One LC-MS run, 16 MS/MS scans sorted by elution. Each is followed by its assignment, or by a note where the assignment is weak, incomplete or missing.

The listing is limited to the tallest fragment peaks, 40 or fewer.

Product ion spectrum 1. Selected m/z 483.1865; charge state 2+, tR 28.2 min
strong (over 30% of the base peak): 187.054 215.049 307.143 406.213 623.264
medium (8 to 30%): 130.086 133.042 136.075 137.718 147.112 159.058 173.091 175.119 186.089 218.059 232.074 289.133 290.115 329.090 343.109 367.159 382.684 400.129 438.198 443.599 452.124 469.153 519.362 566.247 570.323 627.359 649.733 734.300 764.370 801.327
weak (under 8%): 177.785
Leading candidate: C(+57.02)AQ(-17.03)GC(+57.02)VC(+57.02)K
Reliability: 75%
Explained peaks: 130.086 -> y1-NH3, 133.042 -> a1, 147.112 -> y1, 218.059 -> GC(+57.02) internal, 232.074 -> b2, 289.133 -> y2-H2O, 290.115 -> y2-NH3, 307.143 -> y2, 329.090 -> Q(-17.03)GC(+57.02) internal, 343.109 -> b3, 400.129 -> b4, 406.213 -> y3, 566.247 -> y4, 623.264 -> y5, 734.300 -> y6

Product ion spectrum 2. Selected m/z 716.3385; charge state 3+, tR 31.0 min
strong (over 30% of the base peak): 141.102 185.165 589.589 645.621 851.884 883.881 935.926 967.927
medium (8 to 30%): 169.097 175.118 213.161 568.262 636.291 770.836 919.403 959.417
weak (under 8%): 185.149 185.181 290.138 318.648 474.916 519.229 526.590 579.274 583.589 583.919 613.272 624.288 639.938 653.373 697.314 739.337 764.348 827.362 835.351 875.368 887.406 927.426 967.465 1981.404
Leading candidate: VIPAPEM(+15.99)RQESEQGPC(+47.98)RR
Reliability: 85%
Organism: Mus musculus; Residues whose order the peaks leave open: V1-I2, R8-E12, P15-R17
Explained peaks: 141.102 -> PA-CO internal, 169.097 -> PA internal, 175.118 -> y1, 185.165 -> a2, 213.161 -> b2, 290.138 -> y4 2+, 318.648 -> y5 2+, 579.274 -> y4, 613.272 -> y15 3+, 636.291 -> y5, 645.621 -> y16 3+, 697.314 -> y11 2+, 764.348 -> y6, 770.836 -> y12 2+, 835.351 -> y13 2+, 851.884 -> y14-CH4SO 2+, 875.368 -> y7-H2O, 883.881 -> y14 2+, 887.406 -> y15-CH4SO 2+, 919.403 -> y15 2+, 935.926 -> y16-CH4SO 2+, 959.417 -> y16-NH3 2+, 967.927 -> y16 2+

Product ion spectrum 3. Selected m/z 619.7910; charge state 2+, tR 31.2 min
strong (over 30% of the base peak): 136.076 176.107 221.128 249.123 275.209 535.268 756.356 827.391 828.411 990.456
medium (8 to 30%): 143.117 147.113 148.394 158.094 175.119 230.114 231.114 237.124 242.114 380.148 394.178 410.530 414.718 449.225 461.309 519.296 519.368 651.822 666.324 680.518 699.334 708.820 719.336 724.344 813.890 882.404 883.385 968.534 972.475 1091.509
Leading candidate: FTYAGC(+47.98)SSVKK
Reliability: 85%
Organism: Mus musculus; Residues whose order the peaks leave open: C6-S7, S8-V9
Explained peaks: 136.076 -> immonium Y, 147.113 -> y1, 221.128 -> a2, 231.114 -> b2-H2O, 249.123 -> b2, 275.209 -> y2, 394.178 -> b3-H2O, 461.309 -> y4, 699.334 -> y6, 756.356 -> y7, 827.391 -> y8, 990.456 -> y9, 1091.509 -> y10

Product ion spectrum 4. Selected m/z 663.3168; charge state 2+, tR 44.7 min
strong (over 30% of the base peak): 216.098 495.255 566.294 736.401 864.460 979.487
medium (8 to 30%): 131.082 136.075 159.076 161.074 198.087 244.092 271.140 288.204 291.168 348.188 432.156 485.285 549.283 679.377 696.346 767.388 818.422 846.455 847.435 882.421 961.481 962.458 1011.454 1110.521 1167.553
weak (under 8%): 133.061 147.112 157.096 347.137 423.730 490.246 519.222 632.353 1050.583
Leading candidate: SAGMN(+0.98)QGLAFGGSK
Reliability: 90%
Organism: Mus musculus; Residues whose order the peaks leave open: S1-A2, G12-S13
Explained peaks: 131.082 -> a2, 147.112 -> y1, 159.076 -> b2, 198.087 -> b3-H2O, 216.098 -> b3, 244.092 -> N(+0.98)Q internal, 291.168 -> y3, 347.137 -> b4, 348.188 -> y4, 423.730 -> y9-H2O 2+, 432.156 -> GMN(+0.98)Q internal, 490.246 -> y10 2+, 495.255 -> y5, 566.294 -> y6, 679.377 -> y7, 736.401 -> y8, 846.455 -> y9-H2O, 847.435 -> y9-NH3, 864.460 -> y9, 961.481 -> y10-H2O, 962.458 -> y10-NH3, 979.487 -> y10, 1110.521 -> y11, 1167.553 -> y12

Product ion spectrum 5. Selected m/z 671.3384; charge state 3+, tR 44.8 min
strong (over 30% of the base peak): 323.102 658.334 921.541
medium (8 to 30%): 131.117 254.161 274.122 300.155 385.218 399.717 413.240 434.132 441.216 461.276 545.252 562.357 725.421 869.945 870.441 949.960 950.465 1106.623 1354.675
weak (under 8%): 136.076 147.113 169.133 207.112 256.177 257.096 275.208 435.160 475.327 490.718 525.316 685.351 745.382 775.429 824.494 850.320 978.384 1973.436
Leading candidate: IC(+57.02)EVRPC(+47.98)GQPVYSSLKK
Reliability: 85%
Organism: Mus musculus; Residues whose order the peaks leave open: E3-R5, P6-C7, G8-Q9, S14-L15
Explained peaks: 136.076 -> immonium Y, 147.113 -> y1, 254.161 -> RP internal, 256.177 -> VR internal, 274.122 -> b2, 275.208 -> y2, 385.218 -> EVR internal, 434.132 -> PC(+47.98)GQ internal, 461.276 -> y8 2+, 475.327 -> y4, 545.252 -> C(+57.02)EVR internal, 562.357 -> y5, 658.334 -> b5, 725.421 -> y6, 824.494 -> y7, 869.945 -> y15 2+, 870.441 -> y15 2+ isotope, 921.541 -> y8, 949.960 -> y16 2+, 950.465 -> y16 2+ isotope, 1106.623 -> y10, 1354.675 -> y12

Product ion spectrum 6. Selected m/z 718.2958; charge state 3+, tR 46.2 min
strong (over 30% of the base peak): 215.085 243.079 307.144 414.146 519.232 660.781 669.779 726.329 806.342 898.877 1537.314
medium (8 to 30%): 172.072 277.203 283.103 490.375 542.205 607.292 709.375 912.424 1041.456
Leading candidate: C(+39.99)VNGQC(+57.02)IC(+57.02)HEGFTGKDC(+57.02)K
Reliability: 75%
Explained peaks: 172.072 -> NG internal, 215.085 -> a2, 243.079 -> b2, 307.144 -> y2, 414.146 -> b4, 542.205 -> b5, 607.292 -> y5, 660.781 -> y11-H2O 2+, 669.779 -> y11 2+, 726.329 -> y12 2+, 806.342 -> y13 2+, 898.877 -> y15 2+, 912.424 -> y8, 1041.456 -> y9

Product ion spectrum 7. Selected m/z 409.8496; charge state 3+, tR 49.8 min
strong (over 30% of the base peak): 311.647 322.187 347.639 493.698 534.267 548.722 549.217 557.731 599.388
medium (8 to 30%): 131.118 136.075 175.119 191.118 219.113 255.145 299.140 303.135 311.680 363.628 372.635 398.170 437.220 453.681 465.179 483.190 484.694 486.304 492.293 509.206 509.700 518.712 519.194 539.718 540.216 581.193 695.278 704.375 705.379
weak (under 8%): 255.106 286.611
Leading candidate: IQIEGDPDFR + a calcium ion in place of two protons (+37.947 Da) (site open)
Reliability: 90%
Organism: Mus musculus
Explained peaks: 175.119 -> y1, 219.113 -> y3 2+, 322.187 -> y2, 363.628 -> y6-H2O 2+, 372.635 -> y6 2+, 484.694 -> y8-H2O 2+, 493.698 -> y8 2+, 534.267 -> y4, 548.722 -> y9-H2O 2+, 549.217 -> y9-NH3 2+, 557.731 -> y9 2+

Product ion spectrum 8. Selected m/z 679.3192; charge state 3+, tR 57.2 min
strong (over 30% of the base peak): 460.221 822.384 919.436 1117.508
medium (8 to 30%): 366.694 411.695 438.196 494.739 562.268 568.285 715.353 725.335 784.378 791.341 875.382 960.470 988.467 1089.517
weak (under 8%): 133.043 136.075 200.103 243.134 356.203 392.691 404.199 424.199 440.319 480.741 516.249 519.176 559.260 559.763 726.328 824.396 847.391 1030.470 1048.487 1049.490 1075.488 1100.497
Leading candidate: unknown

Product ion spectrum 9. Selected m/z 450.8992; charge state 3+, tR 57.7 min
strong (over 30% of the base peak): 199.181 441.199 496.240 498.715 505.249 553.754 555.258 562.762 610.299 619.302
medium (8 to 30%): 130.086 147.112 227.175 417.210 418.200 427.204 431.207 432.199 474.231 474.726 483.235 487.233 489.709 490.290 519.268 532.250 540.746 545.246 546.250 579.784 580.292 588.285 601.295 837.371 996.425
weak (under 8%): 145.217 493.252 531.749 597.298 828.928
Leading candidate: IIDGVPVEITEK with a calcium ion in place of two protons (+37.947 Da) (unlocalised)
Reliability: 90%
Organism: Mus musculus
Explained peaks: 130.086 -> y1-NH3, 147.112 -> y1, 199.181 -> a2, 227.175 -> b2, 418.200 -> y7-H2O 2+, 427.204 -> y7 2+, 490.290 -> y4, 496.240 -> y9-H2O 2+, 505.249 -> y9 2+, 553.754 -> y10-H2O 2+, 562.762 -> y10 2+, 610.299 -> y11-H2O 2+, 619.302 -> y11 2+

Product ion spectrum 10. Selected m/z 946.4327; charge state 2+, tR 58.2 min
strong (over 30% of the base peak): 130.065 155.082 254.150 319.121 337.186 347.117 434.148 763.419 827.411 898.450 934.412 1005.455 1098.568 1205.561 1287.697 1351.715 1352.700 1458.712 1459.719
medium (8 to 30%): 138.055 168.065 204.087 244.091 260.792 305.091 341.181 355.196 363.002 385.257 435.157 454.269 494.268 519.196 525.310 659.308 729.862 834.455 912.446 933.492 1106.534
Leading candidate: C(+57.02)WSPGVTVAP(+15.99)EM(+15.99)C(+57.02)PIR
Reliability: 35%
Explained peaks: 254.150 -> PGV internal, 319.121 -> a2, 341.181 -> SPGV internal, 347.117 -> b2, 355.196 -> PGVT internal, 385.257 -> y3, 434.148 -> b3, 454.269 -> PGVTV internal, 729.862 -> y13 2+, 934.412 -> y7, 1005.455 -> y8, 1205.561 -> y10, 1458.712 -> y13, 1459.719 -> y13 isotope

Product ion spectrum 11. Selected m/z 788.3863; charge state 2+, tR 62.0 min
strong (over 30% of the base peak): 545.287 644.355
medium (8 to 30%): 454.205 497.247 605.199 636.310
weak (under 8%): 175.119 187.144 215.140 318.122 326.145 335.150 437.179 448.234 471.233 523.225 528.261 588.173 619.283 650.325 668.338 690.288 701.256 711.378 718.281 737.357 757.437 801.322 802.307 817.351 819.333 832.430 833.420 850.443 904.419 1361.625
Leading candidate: TLPGGNQC(+47.98)IVPIC(+57.02)R
Reliability: 90%
Residues whose order the peaks leave open: T1-L2, P3-Q7
Explained peaks: 175.119 -> y1, 187.144 -> a2, 215.140 -> b2, 318.122 -> y2-NH3, 326.145 -> PGGN internal, 335.150 -> y2, 448.234 -> y3, 454.205 -> PGGNQ internal, 528.261 -> y4-NH3, 545.287 -> y4, 605.199 -> PGGNQC(+47.98) internal, 644.355 -> y5, 650.325 -> b7-H2O, 668.338 -> b7, 757.437 -> y6, 801.322 -> b8-H2O, 802.307 -> b8-NH3, 819.333 -> b8, 1361.625 -> y12

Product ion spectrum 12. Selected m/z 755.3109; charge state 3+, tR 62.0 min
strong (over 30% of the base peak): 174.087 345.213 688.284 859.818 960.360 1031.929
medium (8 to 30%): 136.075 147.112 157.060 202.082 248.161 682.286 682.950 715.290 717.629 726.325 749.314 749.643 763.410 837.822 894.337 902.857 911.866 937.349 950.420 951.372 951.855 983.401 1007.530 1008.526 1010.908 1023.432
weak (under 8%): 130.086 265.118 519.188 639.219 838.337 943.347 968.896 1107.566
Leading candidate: NSPGSFIC(+57.02)EC(+57.02)SPESTLDPTK, carrying a calcium ion in place of two protons (+37.947 Da) at an undetermined site
Reliability: 40%
Explained peaks: 130.086 -> y1-NH3, 147.112 -> y1, 174.087 -> a2, 202.082 -> b2, 248.161 -> y2, 345.213 -> y3, 688.284 -> y18 3+, 749.314 -> prec-H2O 3+, 749.643 -> prec-NH3 3+, 837.822 -> y14 2+, 902.857 -> y15-NH3 2+, 983.401 -> y17 2+, 1031.929 -> y18 2+

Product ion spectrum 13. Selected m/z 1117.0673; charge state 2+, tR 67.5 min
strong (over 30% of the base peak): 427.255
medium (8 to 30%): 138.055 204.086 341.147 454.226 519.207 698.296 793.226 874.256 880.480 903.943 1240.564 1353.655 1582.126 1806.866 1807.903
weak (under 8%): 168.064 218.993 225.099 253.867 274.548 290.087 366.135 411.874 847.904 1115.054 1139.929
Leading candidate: SHC(+57.02)IAEVEKDAIPENLPPLT
Reliability: 90%
Organism: Bos taurus; Residues whose order the peaks leave open: S1-H2, C3-E6, V7-A11, P13-L16, P17-T20
Explained peaks: 225.099 -> b2, 341.147 -> PEN internal, 427.255 -> y4, 698.296 -> b6, 880.480 -> y8, 903.943 -> b16 2+, 1240.564 -> b11, 1353.655 -> b12, 1806.866 -> b16

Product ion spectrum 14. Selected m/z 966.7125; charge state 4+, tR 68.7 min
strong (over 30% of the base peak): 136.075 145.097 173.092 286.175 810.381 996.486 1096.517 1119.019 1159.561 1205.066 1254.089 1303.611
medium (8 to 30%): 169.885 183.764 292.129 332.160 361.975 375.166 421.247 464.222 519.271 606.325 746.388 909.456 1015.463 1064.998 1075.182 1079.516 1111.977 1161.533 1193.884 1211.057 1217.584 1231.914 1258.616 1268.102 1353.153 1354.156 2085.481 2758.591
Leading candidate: TAIYQPQTHPQPAPYGHC(+57.02)VTDSGVVYSVGM(+15.99)QW(+31.99)LK
Reliability: 35%
Explained peaks: 136.075 -> immonium Y, 145.097 -> a2, 173.092 -> b2, 286.175 -> b3, 292.129 -> YQ internal, 332.160 -> W(+31.99)L internal, 606.325 -> y4, 746.388 -> y6-CH4SO, 810.381 -> y6, 909.456 -> y7, 996.486 -> y8, 1015.463 -> b18-H2O 2+, 1064.998 -> b19-H2O 2+, 1096.517 -> y29 3+, 1159.561 -> y9, 1254.089 -> b23 2+, 1258.616 -> y10, 1303.611 -> b24 2+, 1353.153 -> b25 2+

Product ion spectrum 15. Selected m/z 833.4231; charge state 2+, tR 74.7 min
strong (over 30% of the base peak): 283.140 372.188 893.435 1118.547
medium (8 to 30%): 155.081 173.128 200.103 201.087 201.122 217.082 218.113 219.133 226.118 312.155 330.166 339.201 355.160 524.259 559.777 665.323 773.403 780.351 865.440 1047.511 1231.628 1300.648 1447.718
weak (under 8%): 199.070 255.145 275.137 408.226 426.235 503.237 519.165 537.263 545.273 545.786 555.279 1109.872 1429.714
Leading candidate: AVEHLDDLPGALSELS
Reliability: 90%
Organism: Bos taurus; Residues whose order the peaks leave open: A1-D6, P9-G10, S13-E14, L15-S16
Explained peaks: 155.081 -> PG internal, 199.070 -> SE-H2O internal, 201.122 -> y2-H2O, 217.082 -> SE internal, 219.133 -> y2, 226.118 -> PGA internal, 330.166 -> y3-H2O, 339.201 -> LPGA internal, 426.235 -> PGALS internal, 524.259 -> b10 2+, 555.279 -> PGALSE internal, 559.777 -> b11 2+, 665.323 -> b6, 773.403 -> y8, 780.351 -> b7, 865.440 -> a8, 893.435 -> b8, 1047.511 -> b10, 1118.547 -> b11, 1231.628 -> b12, 1300.648 -> b13-H2O

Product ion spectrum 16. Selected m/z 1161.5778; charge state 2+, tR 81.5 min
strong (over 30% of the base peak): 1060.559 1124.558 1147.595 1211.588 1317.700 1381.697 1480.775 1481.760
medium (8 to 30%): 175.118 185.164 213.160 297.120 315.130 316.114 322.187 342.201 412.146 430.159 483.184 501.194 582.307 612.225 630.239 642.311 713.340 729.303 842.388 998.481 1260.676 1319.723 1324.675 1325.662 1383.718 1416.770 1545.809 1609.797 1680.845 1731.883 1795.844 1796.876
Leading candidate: IVEGQDAEVGLSPW(+31.99)QVM(+15.99)LFR
Reliability: 85%
Organism: Bos taurus; Residues whose order the peaks leave open: I1-V2, G4-D6, P13-V16, M17-L18
Explained peaks: 175.118 -> y1, 185.164 -> a2, 213.160 -> b2, 297.120 -> EGQ-H2O internal, 315.130 -> EGQ internal, 316.114 -> DAE internal, 322.187 -> y2, 342.201 -> b3, 430.159 -> EGQD internal, 582.307 -> y4, 642.311 -> b6, 713.340 -> b7, 842.388 -> b8, 998.481 -> b10, 1060.559 -> y8-CH4SO, 1124.558 -> y8, 1147.595 -> y9-CH4SO, 1211.588 -> y9, 1260.676 -> y10-CH4SO, 1317.700 -> y11-CH4SO, 1324.675 -> y10, 1381.697 -> y11, 1416.770 -> y12-CH4SO, 1480.775 -> y12, 1545.809 -> y13-CH4SO, 1609.797 -> y13, 1680.845 -> y14

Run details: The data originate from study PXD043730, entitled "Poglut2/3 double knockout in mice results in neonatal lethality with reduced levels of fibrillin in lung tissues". The sample under study is from Mus musculus. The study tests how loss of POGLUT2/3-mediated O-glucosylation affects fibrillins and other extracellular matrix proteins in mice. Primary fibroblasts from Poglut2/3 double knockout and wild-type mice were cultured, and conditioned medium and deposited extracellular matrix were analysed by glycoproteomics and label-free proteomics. Protease: trypsin. Which instrument and fragmentation? Q Exactive and HCD.